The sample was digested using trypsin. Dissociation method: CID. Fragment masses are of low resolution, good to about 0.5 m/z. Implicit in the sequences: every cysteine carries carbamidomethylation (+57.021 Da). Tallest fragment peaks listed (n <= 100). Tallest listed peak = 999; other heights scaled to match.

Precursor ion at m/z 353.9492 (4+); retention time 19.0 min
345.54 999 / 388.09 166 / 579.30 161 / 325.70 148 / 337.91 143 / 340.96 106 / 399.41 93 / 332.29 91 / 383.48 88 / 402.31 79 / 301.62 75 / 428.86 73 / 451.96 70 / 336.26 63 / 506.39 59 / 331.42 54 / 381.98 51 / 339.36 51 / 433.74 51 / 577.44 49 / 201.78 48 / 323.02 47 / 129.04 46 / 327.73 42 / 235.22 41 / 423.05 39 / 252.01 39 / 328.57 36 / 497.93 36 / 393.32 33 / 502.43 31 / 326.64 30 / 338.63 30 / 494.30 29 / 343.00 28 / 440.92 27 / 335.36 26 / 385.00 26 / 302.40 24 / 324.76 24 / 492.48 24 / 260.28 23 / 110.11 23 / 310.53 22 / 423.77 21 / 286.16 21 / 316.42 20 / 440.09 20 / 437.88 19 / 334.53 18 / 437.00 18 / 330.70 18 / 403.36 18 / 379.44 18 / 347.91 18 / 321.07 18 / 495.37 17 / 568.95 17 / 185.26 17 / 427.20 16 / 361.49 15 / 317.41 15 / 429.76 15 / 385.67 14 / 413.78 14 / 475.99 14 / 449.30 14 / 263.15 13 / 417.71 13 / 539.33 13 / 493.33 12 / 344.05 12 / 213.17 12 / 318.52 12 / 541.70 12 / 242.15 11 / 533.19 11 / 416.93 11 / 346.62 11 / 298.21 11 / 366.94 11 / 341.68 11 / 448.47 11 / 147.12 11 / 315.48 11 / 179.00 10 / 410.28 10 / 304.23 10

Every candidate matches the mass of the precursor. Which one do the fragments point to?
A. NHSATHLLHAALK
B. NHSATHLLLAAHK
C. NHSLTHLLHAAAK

NHSATHLLHAALK, listed as A.

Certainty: 0.99
Peak labels: 110.11 (immonium H); 260.28 (y_2); 331.42 (y_3); 339.36 (b_3); 383.48 (y_7^2); 388.09 (y_11^3); 402.31 (y_4); 403.36 (y_4 13C)